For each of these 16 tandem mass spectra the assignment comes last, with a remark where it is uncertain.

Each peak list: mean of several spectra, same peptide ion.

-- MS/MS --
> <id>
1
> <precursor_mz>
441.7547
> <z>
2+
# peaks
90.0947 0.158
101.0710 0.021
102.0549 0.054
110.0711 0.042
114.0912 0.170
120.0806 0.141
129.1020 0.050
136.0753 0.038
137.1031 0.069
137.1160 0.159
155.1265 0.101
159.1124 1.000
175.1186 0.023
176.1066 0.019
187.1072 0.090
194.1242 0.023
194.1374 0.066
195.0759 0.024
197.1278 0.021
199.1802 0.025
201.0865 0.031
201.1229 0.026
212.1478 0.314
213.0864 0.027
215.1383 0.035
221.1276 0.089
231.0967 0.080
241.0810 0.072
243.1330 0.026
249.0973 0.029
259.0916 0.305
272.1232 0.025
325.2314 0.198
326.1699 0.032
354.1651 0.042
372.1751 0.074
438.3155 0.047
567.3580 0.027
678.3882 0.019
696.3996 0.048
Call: SVEEILGK(+8.01)
Match confidence: high, 99%
Modified residues: a heavy SILAC label on K8
Share of listed intensity explained: 72%
Order taken from the database: S1-V2
Peak annotations: 102.0549: immonium E | 137.1160: y1-H2O | 155.1265: y1 | 159.1124: a2 | 187.1072: b2 | 194.1374: y2-H2O | 212.1478: y2 | 215.1383: int EI-CO | 231.0967: int EE-CO | 241.0810: int EE-H2O | 243.1330: int EI | 259.0916: int EE | 325.2314: y3 | 354.1651: int EEI-H2O | 372.1751: int EEI | 438.3155: y4 | 567.3580: y5 | 678.3882: y6-H2O | 696.3996: y6

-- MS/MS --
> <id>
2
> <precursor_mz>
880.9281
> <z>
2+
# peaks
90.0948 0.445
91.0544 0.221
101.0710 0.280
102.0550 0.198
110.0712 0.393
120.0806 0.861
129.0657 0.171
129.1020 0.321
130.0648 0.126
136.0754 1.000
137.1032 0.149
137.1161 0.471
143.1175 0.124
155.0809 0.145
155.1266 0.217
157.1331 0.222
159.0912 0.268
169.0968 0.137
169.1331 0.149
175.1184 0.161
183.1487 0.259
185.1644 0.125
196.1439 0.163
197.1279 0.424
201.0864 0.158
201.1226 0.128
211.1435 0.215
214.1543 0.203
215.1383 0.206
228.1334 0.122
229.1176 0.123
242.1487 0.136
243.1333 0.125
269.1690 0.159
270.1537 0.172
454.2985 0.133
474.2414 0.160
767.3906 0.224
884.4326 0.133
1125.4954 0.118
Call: QLAEDPFNNWVALN(+0.98)K(+0.98)
Match confidence: very low, 25%
Could also be: Q(+0.98)LAEDPFNNWVALNK(+0.98), very low, 10%; QLAEDPFNN(+0.98)WVALNK(+0.98), very low, 10%; QLAEDPFN(+0.98)NWVALNK(+0.98), very low, 10%
The doubt is over which residue is modified.
Peak annotations under the best match: 101.0710: a1 | 102.0550: immonium E | 120.0806: immonium F | 159.0912: immonium W | 214.1543: a2 | 242.1487: b2

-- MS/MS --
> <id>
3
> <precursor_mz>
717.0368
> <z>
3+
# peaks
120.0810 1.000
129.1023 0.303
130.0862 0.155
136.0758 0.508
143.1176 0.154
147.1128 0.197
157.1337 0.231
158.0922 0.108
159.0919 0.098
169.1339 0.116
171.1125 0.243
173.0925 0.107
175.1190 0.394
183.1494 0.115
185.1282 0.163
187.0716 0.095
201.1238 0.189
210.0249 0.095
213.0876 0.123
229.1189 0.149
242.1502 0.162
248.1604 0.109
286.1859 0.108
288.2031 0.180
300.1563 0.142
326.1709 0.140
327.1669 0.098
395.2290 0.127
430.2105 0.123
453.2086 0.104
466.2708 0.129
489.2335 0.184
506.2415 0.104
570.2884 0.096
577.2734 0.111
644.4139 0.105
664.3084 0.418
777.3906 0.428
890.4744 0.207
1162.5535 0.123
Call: EAAQAVGVDLSAFILSAAMER
Match confidence: fairly high, 90%
Modified residues: none
Share of listed intensity explained: 40%
Order taken from the database: E1-V6, G7-F13, A18-E20
Peak annotations: 120.0810: immonium F | 158.0922: y1-NH3 | 173.0925: a2 | 175.1190: y1 | 453.2086: b5-H2O | 506.2415: y4 | 570.2884: b6 | 577.2734: y5 | 664.3084: y6 | 777.3906: y7 | 890.4744: y8

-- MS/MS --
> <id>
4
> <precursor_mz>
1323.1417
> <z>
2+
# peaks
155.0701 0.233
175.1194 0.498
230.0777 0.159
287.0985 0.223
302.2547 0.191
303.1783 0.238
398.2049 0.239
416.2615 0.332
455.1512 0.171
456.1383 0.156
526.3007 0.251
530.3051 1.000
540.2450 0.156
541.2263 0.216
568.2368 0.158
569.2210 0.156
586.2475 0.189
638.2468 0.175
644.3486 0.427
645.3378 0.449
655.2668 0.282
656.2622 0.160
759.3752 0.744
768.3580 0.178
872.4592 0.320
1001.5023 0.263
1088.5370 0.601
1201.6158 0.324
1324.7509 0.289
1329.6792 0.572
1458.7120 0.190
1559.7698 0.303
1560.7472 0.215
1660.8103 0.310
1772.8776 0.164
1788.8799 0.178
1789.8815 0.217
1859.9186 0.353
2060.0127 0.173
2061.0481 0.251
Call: NANDGISLAQTAEGAL(+31.99)SEINNNLQR
Match confidence: fairly high, 90%
Modified residues: dioxidation on L16
Share of listed intensity explained: 33%
Order taken from the database: N1-A9, Q10-N20
Peak annotations: 175.1194: y1 | 287.0985: int NDG | 303.1783: y2 | 416.2615: y3 | 455.1512: b5-NH3 | 530.3051: y4 | 568.2368: b6-NH3 | 644.3486: y5 | 655.2668: b7-NH3 | 656.2622: b7-NH3 13C | 768.3580: b8-NH3 | 1789.8815: y16

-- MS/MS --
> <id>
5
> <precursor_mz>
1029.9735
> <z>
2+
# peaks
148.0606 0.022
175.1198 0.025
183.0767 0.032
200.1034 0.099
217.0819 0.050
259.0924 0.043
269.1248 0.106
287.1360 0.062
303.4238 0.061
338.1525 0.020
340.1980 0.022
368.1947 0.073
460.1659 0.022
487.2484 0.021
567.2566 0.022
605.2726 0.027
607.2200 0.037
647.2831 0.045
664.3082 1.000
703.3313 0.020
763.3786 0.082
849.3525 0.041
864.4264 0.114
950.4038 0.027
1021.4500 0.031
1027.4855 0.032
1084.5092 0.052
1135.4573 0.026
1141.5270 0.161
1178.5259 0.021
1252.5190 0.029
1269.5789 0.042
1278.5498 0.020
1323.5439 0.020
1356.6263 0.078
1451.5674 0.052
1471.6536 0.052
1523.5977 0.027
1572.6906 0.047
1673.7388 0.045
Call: AQSVTTDSQGGYTVPTQM(+31.99)R
Match confidence: high, 99%
Modified residues: dioxidation on M18
Share of listed intensity explained: 83%
Order taken from the database: A1-Q2, T16-Q17
Peak annotations: 175.1198: y1 | 183.0767: b2-NH3 | 200.1034: b2 | 217.0819: int TD | 269.1248: b3-H2O | 287.1360: b3 | 338.1525: y2 | 368.1947: b4-H2O | 487.2484: b5 | 567.2566: y4 | 647.2831: y5-NH3 | 664.3082: y5 | 703.3313: b7 | 763.3786: y6 | 864.4264: y7 | 1021.4500: precursor-NH3++ | 1027.4855: y8 | 1084.5092: y9 | 1141.5270: y10 | 1269.5789: y11 | 1278.5498: b13-H2O | 1356.6263: y12 | 1471.6536: y13 | 1572.6906: y14 | 1673.7388: y15

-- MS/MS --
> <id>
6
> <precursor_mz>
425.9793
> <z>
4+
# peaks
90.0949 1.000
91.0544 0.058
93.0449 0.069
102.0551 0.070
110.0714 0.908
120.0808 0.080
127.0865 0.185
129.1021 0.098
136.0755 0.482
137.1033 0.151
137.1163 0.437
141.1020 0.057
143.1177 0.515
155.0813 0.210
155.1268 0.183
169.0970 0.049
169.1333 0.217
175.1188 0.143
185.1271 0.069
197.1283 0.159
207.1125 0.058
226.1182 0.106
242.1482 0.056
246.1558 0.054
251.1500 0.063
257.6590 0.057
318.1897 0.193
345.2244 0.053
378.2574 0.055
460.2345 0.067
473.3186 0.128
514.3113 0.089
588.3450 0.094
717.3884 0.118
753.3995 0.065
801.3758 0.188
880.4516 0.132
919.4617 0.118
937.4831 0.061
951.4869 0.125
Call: TTGR(+10.01)GIGPAYEDKVAR
Match confidence: high, 99%
Modified residues: a heavy SILAC label on R4
Share of listed intensity explained: 21%
Order taken from the database: T1-P8
Peak annotations: 102.0551: immonium E | 136.0755: immonium Y | 175.1188: y1 | 226.1182: int GPA | 246.1558: y2 | 345.2244: y3 | 473.3186: y4 | 588.3450: y5 | 717.3884: y6 | 880.4516: y7 | 951.4869: y8

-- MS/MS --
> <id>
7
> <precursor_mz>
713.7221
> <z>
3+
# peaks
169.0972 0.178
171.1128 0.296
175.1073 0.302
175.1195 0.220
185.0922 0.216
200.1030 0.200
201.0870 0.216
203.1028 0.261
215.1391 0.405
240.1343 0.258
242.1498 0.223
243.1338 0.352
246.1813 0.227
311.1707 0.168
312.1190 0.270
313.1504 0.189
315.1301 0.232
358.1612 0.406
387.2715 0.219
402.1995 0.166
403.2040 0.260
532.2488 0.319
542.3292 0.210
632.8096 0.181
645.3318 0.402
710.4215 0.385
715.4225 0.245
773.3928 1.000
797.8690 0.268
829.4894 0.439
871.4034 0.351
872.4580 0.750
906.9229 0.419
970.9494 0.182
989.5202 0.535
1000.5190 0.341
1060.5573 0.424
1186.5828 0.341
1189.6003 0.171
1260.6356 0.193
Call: ERLIAKLEDAQVQLENNR
Match confidence: fairly high, 90%
Modified residues: none
Share of listed intensity explained: 34%
Order taken from the database: E1-E8, D9-A10
Peak annotations: 175.1195: y1 | 315.1301: int DAQ | 358.1612: int LED | 403.2040: y3 | 532.2488: y4 | 645.3318: y5 | 773.3928: y6 | 872.4580: y7 | 1000.5190: y8 | 1186.5828: y10

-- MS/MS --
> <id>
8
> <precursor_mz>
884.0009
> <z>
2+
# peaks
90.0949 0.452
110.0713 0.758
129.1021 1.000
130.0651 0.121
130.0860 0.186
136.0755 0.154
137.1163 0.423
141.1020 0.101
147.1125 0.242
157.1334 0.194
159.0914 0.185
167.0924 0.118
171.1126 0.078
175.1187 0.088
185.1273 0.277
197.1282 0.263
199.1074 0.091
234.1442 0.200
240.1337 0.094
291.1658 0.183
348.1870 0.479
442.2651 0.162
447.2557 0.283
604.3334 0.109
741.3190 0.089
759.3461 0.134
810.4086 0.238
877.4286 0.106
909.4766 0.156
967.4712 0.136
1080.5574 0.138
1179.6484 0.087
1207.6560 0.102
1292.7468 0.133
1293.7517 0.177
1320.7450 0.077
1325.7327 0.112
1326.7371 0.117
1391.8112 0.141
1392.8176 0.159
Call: ALKEPARPM(+43.01)VAIVGGSK
Match confidence: high, 98%
Modified residues: carbamylation on M9
Share of listed intensity explained: 49%
Order taken from the database: A1-L2, K3-E4, P5-A11
Peak annotations: 129.1021: y1-H2O | 130.0860: y1-NH3 | 147.1125: y1 | 157.1334: a2 | 185.1273: b2 | 234.1442: y2 | 291.1658: y3 | 348.1870: y4 | 442.2651: b4 | 447.2557: y5 | 604.3334: b11++ | 1179.6484: a11 | 1207.6560: b11 | 1292.7468: a12 | 1293.7517: a12 13C | 1320.7450: b12 | 1325.7327: y13 | 1326.7371: y13 13C

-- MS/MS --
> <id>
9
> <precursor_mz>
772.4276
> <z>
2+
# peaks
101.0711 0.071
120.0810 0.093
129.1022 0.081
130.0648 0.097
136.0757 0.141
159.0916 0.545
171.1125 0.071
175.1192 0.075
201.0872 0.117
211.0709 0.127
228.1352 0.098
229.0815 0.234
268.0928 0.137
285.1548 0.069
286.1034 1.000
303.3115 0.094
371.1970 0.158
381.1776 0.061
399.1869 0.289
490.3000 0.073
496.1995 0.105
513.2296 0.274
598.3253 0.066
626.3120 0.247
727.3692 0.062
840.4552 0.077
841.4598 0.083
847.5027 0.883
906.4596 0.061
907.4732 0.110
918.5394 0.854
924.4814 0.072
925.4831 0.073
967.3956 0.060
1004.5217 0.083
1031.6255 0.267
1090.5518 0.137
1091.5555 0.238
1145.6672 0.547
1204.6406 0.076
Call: (+42.01)-DAGLNIAPFITLTR
Match confidence: high, 99%
Modified residues: acetylation on the N-terminus
Share of listed intensity explained: 73%
Order taken from the database: D1-A2, P8-I10, T11-T13
Peak annotations: 120.0810: immonium F | 171.1125: int GL | 175.1192: y1 | 201.0872: a2 | 211.0709: b2-H2O | 228.1352: int LN | 229.0815: b2 | 268.0928: b3-H2O | 285.1548: int GLN | 286.1034: b3 | 371.1970: a4 | 381.1776: b4-H2O | 399.1869: b4 | 490.3000: y4 | 496.1995: b5-NH3 | 513.2296: b5 | 598.3253: a6 | 626.3120: b6 | 847.5027: y7 | 918.5394: y8 | 1031.6255: y9 | 1145.6672: y10

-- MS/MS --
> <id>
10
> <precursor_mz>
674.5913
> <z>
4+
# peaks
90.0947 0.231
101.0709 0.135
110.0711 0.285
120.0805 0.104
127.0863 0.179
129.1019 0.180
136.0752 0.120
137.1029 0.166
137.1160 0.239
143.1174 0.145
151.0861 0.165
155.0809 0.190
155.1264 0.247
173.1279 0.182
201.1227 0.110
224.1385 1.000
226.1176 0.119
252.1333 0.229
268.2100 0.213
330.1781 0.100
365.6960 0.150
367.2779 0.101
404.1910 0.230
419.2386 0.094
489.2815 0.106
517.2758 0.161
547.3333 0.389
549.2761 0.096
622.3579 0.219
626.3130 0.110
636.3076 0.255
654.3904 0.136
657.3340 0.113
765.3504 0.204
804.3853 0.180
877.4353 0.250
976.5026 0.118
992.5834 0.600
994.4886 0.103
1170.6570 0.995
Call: ISGAGIQESHVH(+57.02)DVTITKESPNYR
Match confidence: very low, 25%
Could also be: ISGAGIQESH(+57.02)VHDVTITKESPNYR, very low, 20%; ISGAGIQESHVHD(+57.02)VTITKESPNYR, very low, 5%; ISGAGIQE(+57.02)SHVHDVTITKESPNYR, very low, 5%
The doubt is over which residue is modified.
Peak annotations under the best match: 101.0709: immonium Q | 110.0711: immonium H | 136.0752: immonium Y | 173.1279: a2 | 201.1227: b2 | 549.2761: y4 | 636.3076: y5 | 765.3504: y6 | 994.4886: y8

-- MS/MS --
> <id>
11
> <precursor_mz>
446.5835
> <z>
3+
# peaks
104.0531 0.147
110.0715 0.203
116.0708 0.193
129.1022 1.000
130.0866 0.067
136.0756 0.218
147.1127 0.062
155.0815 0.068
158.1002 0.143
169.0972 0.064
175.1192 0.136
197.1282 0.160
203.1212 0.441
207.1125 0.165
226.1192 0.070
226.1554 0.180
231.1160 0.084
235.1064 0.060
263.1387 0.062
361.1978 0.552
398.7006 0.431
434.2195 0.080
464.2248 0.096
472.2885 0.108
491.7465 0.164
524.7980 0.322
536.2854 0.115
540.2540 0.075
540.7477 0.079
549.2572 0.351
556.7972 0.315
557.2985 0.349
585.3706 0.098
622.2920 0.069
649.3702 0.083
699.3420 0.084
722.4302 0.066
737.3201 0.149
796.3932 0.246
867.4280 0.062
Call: PKPGATHITIM(+15.99)R
Match confidence: fairly high, 90%
Modified residues: oxidation on M11
Share of listed intensity explained: 29%
Order taken from the database: P1-K2, P3-H7, T9-M11
Peak annotations: 104.0531: immonium M | 110.0715: immonium H | 175.1192: y1 | 226.1554: b2 | 472.2885: y4-CH4SO | 524.7980: y10-CH4SO++ | 536.2854: y4 | 556.7972: y10++ | 557.2985: y10++ 13C | 585.3706: y5-CH4SO | 649.3702: y5 | 722.4302: y6-CH4SO

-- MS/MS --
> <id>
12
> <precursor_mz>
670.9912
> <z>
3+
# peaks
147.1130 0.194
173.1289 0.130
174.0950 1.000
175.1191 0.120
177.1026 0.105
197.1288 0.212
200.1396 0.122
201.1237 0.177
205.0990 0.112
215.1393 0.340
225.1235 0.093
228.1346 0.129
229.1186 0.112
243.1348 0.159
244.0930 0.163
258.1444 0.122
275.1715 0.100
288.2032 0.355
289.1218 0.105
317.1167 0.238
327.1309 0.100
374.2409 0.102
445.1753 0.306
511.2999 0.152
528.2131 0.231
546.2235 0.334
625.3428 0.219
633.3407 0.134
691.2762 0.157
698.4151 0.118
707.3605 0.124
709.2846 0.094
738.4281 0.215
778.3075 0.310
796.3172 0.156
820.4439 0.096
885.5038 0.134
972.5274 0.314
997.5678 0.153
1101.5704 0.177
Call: (+71.04)-MDQTYSLESFLNHVQK
Match confidence: high, 99%
Modified residues: propionamide on the N-terminus
Share of listed intensity explained: 22%
Order taken from the database: M1-L7
Peak annotations: 147.1130: y1 | 258.1444: y2-NH3 | 275.1715: y2 | 374.2409: y3 | 511.2999: y4 | 625.3428: y5 | 738.4281: y6 | 885.5038: y7 | 972.5274: y8 | 1101.5704: y9

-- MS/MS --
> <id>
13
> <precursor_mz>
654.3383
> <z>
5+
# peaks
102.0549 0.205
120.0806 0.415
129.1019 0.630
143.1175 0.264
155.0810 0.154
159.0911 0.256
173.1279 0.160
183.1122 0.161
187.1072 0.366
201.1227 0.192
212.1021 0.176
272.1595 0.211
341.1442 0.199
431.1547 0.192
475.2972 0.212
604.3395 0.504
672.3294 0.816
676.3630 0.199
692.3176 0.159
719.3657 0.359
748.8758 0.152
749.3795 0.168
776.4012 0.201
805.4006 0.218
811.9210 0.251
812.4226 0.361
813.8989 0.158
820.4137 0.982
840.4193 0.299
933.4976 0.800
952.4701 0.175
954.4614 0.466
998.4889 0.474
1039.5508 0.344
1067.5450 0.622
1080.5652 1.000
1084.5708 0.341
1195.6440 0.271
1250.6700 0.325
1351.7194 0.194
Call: DPANLK(+8.01)WDEVGVDVVAEATGLFLTDETARK
Match confidence: fairly high, 90%
Modified residues: a heavy SILAC label on K6
Share of listed intensity explained: 54%
Order taken from the database: D1-V15, E17-A18, G20-L21, T27-K30
Peak annotations: 102.0549: immonium E | 120.0806: immonium F | 129.1019: y1-H2O | 159.0911: immonium W | 272.1595: int TGL | 431.1547: int WDE | 475.2972: y4 | 604.3395: y5 | 676.3630: y12++ | 719.3657: y6 | 776.4012: y14++ | 811.9210: y15++ | 812.4226: y15++ 13C | 820.4137: y7 | 933.4976: y8 | 1080.5652: y9 | 1250.6700: y11 | 1351.7194: y12

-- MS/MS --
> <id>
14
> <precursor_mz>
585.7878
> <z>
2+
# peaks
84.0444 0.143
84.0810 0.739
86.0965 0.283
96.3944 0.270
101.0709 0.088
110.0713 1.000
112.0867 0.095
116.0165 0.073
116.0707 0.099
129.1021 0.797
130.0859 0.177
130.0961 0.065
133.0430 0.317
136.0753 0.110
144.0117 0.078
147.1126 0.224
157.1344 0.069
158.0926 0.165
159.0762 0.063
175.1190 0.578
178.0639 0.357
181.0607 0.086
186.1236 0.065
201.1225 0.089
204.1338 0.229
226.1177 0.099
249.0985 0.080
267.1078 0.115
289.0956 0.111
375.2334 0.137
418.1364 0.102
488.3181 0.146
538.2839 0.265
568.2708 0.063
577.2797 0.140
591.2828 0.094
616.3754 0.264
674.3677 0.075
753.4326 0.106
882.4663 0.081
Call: C(+57.02)QEHQLTVR
Match confidence: high, 99%
Modified residues: carbamidomethylation on C1
Share of listed intensity explained: 48%
Order taken from the database: C1-Q2, T7-V8
Peak annotations: 84.0444: immonium E-H2O | 86.0965: immonium L/I | 101.0709: immonium Q | 110.0713: immonium H | 112.0867: immonium R-NH3 | 133.0430: a1 | 158.0926: y1-NH3 | 175.1190: y1 | 201.1225: int TV | 249.0985: int EH-H2O | 267.1078: int EH | 289.0956: b2 | 375.2334: y3 | 418.1364: b3 | 488.3181: y4 | 616.3754: y5 | 753.4326: y6 | 882.4663: y7

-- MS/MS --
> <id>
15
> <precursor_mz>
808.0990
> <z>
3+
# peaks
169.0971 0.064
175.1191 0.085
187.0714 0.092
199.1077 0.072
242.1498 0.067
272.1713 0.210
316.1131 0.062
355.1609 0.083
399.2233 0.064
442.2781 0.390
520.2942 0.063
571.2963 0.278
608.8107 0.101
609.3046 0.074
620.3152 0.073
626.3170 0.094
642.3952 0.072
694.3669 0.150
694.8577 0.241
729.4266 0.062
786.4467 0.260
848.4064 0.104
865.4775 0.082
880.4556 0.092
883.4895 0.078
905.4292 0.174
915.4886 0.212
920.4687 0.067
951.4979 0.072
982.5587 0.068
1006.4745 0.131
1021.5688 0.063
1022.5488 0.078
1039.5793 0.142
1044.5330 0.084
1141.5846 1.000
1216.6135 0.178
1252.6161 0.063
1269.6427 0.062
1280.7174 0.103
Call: EQSKPVTIVGLQ(+0.98)PEEGSSIPGIR
Match confidence: high, 99%
Modified residues: deamidation on Q12
Share of listed intensity explained: 60%
Order taken from the database: E1-I8, L11-Q12, S18-I19, P20-I22
Peak annotations: 175.1191: y1 | 187.0714: int EG | 316.1131: int EEG | 399.2233: int VGLQ(+0.98) | 442.2781: y4 | 520.2942: b10++ | 571.2963: y11++ | 642.3952: y6 | 729.4266: y7 | 786.4467: y8 | 865.4775: b8-H2O | 883.4895: b8 | 915.4886: y9 | 982.5587: b9 | 1021.5688: b10-H2O | 1022.5488: b10-NH3 | 1039.5793: b10 | 1044.5330: y10 | 1141.5846: y11 | 1252.6161: y12-H2O

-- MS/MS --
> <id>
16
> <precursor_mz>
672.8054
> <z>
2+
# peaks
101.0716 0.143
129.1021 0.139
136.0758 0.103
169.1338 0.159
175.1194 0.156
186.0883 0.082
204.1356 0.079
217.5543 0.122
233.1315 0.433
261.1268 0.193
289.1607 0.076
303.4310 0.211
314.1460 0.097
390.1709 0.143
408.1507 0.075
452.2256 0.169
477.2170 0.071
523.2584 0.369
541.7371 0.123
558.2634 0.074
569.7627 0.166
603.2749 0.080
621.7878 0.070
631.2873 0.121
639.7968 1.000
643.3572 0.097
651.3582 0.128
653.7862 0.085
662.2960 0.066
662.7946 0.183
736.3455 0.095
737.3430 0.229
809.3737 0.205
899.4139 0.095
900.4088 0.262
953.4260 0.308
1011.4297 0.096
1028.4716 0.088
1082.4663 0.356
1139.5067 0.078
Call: M(+15.99)IEGSC(+57.02)KAYNR
Match confidence: high, 99%
Modified residues: oxidation on M1 and carbamidomethylation on C6
Share of listed intensity explained: 26%
Order taken from the database: M1-I2, G4-C6
Peak annotations: 136.0758: immonium Y | 175.1194: y1 | 233.1315: a2 | 261.1268: b2 | 289.1607: y2 | 390.1709: b3 | 452.2256: y3 | 523.2584: y4 | 651.3582: y5

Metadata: Sample origin: Escherichia coli. Ion dissociation was performed by HCD.